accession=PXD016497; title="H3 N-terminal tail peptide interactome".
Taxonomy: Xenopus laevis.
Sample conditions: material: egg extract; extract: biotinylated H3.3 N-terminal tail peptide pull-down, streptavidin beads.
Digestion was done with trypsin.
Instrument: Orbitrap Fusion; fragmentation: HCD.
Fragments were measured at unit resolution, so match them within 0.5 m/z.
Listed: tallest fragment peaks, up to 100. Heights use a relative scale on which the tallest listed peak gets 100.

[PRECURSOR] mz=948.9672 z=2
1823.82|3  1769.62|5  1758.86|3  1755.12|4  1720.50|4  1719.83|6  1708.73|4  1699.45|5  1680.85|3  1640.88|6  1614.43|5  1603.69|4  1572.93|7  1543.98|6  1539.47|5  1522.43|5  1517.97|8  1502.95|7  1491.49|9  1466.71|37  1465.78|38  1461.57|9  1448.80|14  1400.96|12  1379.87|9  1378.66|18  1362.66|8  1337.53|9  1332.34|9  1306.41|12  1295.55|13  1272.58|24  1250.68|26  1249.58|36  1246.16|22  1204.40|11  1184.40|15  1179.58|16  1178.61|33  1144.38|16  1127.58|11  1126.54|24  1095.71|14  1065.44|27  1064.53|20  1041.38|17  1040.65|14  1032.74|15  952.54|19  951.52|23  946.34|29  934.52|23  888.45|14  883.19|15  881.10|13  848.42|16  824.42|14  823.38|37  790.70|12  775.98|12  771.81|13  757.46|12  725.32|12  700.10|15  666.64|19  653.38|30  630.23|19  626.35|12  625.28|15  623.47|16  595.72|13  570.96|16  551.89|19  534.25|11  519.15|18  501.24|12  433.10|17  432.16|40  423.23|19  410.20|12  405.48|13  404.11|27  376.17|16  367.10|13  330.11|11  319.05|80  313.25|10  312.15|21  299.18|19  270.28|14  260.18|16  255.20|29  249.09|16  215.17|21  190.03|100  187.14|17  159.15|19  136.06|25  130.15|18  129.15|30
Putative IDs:
#1 (ac)-M(ox)ELSEANLQGLTEYLK, probability 0.99
Modified residues: acetylation on the N-terminus and oxidation on M1
Theoretical neutral mass: 1895.9186 Da
Mass error: +0.6 ppm
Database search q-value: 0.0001
From protein: Exportin-2 (cse1l.S, A0A1L8ELC5)
Position in protein: 1-16
Organism: Xenopus laevis
Annotated peaks:
m/z 129.15: y(1)-18
m/z 136.06: imm. Y
m/z 190.03: b(1)
m/z 260.18: y(2)
m/z 319.05: b(2)
m/z 404.11: a(3)
m/z 423.23: y(3)
m/z 432.16: b(3)
m/z 501.24: b(4)-18
m/z 519.15: b(4)
m/z 534.25: y(4)-18
m/z 625.28: y(11)(2+)
m/z 630.23: b(5)-18
m/z 653.38: y(5)
m/z 823.38: y(7)
m/z 824.42: y(7) 13C
m/z 946.34: b(8)
m/z 951.52: y(8)
m/z 1064.53: y(9)
m/z 1178.61: y(10)
m/z 1179.58: y(10) 13C
m/z 1249.58: y(11)
m/z 1250.68: y(11) 13C
m/z 1378.66: y(12)
m/z 1465.78: y(13)
m/z 1466.71: y(13) 13C